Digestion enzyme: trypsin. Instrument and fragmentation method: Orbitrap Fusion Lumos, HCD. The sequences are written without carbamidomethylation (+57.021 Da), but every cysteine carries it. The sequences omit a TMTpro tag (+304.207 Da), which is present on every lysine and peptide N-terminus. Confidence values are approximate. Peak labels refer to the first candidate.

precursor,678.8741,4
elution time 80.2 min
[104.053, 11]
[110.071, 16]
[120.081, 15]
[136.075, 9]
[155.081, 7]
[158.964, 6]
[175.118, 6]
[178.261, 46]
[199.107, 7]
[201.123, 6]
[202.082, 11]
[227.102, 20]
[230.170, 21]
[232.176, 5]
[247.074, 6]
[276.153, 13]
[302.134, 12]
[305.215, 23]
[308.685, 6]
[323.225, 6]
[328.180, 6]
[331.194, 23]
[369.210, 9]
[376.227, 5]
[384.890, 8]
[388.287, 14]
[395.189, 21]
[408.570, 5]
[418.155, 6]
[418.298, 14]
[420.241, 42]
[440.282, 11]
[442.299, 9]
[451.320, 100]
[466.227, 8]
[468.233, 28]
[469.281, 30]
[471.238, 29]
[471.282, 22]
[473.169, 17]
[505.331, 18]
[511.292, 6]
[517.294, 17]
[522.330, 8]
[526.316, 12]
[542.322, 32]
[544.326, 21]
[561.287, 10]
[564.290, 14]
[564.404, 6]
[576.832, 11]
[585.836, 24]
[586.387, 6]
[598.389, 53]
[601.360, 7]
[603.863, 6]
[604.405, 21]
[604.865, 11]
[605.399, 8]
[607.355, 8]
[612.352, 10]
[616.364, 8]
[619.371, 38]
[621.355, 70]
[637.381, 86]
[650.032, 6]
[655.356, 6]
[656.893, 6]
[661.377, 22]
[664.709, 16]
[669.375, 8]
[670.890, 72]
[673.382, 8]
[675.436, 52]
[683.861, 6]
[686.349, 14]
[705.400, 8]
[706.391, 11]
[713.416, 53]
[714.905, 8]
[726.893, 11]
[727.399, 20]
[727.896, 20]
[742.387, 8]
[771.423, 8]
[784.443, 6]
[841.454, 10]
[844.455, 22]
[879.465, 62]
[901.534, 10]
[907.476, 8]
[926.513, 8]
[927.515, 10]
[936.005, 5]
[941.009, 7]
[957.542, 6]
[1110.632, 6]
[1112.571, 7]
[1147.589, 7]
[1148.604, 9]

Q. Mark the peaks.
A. {"y1 +K": 451.320, "y3 2+ +CK": 522.330, "y4 2+ +Y": 603.863, "y5 2+ +D": 661.377, "y6 2+ +M": 726.893, "b1 +L": 418.298, "b2 +S": 505.331, "b3 +V": 604.405, "b4 +A": 675.436, "b6 +PE": 901.534, "b8 +MD": 1147.589, "b3-H2O": 586.387, "M immonium": 104.053, "Y immonium": 136.075, "whole tag": 305.215, "y6 2+ M+1": 727.399, "y6 2+ M+2": 727.896}

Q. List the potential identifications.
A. LSVAPEMDIMDYCKK
Estimated confidence: firm
Alternatives: n/a

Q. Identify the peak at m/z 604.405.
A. mz=604.405; ion=b3; description=the first 3 residues (LSV), charge 1+